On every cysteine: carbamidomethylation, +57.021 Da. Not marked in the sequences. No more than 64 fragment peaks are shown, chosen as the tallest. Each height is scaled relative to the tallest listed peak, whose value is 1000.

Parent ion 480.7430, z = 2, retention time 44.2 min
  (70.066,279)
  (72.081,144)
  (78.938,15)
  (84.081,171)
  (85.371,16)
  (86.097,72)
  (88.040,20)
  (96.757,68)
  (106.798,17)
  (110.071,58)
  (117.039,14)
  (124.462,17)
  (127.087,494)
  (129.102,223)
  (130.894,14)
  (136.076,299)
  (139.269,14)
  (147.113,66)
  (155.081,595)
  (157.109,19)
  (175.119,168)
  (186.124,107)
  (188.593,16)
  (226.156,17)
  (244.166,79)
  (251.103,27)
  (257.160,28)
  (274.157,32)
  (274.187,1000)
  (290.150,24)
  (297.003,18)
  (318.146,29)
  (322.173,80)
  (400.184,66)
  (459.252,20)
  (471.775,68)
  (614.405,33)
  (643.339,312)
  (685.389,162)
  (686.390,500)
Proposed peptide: GPYPSSQPK [secure]
Monoisotopic mass: 959.4712 Da | Share of listed intensity explained: 51% | Backbone bonds with an ion: 5 of 8 | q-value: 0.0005
Fragment annotation: imm. P at 70.07 | imm. K-NH3 at 84.08 | a2+ at 127.09 | y1-H2O+ at 129.10 | imm. Y at 136.08 | y1+ at 147.11 | b2+ at 155.08 | y2-H2O+ at 226.16 | y2+ at 244.17 | a3+ at 290.15 | b3+ at 318.15 | y6++ at 322.17 | internal PSSQ at 400.18 | y4+ at 459.25 | y6+ at 643.34

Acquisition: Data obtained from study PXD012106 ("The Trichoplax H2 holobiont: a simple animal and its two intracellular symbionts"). The biological material was derived from Trichoplax sp. H2. Experimental condition: material: whole animals. The peptides result from digestion with trypsin. The instrument in this experiment was Q Exactive; ions were fragmented by HCD.